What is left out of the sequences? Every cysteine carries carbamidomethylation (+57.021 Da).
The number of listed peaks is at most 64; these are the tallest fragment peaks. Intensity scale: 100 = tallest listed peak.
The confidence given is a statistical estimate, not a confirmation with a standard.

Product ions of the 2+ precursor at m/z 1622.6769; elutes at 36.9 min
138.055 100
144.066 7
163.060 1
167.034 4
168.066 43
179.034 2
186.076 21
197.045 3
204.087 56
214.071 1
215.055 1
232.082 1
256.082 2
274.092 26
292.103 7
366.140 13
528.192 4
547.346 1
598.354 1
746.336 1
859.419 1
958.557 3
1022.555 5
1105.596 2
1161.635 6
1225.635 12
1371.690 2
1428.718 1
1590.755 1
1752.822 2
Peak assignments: -
Assignment: no reliable match

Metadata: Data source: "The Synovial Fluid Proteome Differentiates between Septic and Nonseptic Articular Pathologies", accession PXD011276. The biological material was derived from Equus caballus. Sample conditions: material: synovial fluid; health: osteochondrosis; extract: ProteoMiner low-abundance protein enrichment, on-bead tryptic digest. Digestion was done with trypsin. Tandem mass spectra were obtained on Q Exactive.